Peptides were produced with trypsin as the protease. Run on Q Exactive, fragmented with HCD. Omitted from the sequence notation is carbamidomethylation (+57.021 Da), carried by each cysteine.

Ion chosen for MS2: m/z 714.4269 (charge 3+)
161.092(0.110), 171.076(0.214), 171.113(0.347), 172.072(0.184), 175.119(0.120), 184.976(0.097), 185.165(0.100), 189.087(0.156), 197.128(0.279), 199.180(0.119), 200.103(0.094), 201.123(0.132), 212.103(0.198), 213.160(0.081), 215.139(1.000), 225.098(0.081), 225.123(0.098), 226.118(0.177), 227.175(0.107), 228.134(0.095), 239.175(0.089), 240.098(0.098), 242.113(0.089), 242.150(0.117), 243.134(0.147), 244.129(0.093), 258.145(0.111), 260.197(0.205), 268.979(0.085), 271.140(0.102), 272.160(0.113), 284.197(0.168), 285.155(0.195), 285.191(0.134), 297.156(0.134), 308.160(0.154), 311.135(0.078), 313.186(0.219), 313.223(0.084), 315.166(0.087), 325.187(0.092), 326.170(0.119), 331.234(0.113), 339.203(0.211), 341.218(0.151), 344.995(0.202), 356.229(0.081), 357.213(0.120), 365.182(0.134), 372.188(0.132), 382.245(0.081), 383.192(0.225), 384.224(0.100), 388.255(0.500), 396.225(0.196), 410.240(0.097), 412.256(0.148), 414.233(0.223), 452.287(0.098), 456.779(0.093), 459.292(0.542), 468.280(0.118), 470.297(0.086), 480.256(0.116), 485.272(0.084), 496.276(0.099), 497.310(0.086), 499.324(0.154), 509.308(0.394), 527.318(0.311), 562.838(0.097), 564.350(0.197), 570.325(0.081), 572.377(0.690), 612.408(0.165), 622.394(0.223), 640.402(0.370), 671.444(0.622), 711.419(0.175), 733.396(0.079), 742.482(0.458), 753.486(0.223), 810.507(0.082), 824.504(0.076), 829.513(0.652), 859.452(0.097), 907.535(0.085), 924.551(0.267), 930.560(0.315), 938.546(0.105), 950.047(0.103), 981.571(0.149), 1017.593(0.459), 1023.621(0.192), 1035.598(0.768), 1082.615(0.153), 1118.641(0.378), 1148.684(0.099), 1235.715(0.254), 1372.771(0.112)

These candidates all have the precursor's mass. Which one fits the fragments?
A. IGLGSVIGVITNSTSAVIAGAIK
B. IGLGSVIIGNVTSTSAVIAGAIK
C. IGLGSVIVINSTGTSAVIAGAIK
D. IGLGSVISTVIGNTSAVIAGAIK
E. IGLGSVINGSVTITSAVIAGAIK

Option B, IGLGSVIIGNVTSTSAVIAGAIK. Matched b and y ion counts: 16 for A, 20 for B, 14 for C, 14 for D and 15 for E.

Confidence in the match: 99%
Assigned peaks: y2 260.197 | y3 331.234 | y4 388.255 | y5 459.292 | y6 572.377 | y7 671.444 | y8 742.482 | y9 829.513 | y10 930.560 | y11 1017.593 | y12 1118.641 | b2 171.113 | b3 284.197 | b4 341.218 | b6 527.318 | b7 640.402 | b8 753.486 | b9 810.507 | b10 924.551 | b11 1023.621 | y3-18 313.223 | y10-18^2 456.779 | b5-18 410.240 | b7-18 622.394 | a6 499.324 | a7 612.408 | int. TS-28 161.092 | int. TS-18 171.076 | int. GN 172.072 | int. VI-28 185.165 | int. TS 189.087 | int. II-28 199.180 | int. AGA 200.103 | int. VT 201.123 | int. VI 213.160 | int. GSV-18 226.118 | int. II 227.175 | int. GLG 228.134 | int. IAG 242.150 | int. GSV 244.129 | int. LGS 258.145 | int. GNV 271.140 | int. IGN 285.155 | int. NVT-18 297.156 | int. IAGA 313.186 | int. NVT 315.166 | int. LGSV 357.213 | int. GNVT 372.188 | int. IGNV 384.224
Probably mixed in: EITGILAAHSIPNLFYILR (3+), giving y1 175.119 | b2 243.134 | y4 564.350 | y5 711.419 | y6 824.504 | y7 938.546 | y8 1035.598 | y9 1148.684 | y10 1235.715 | y11 1372.771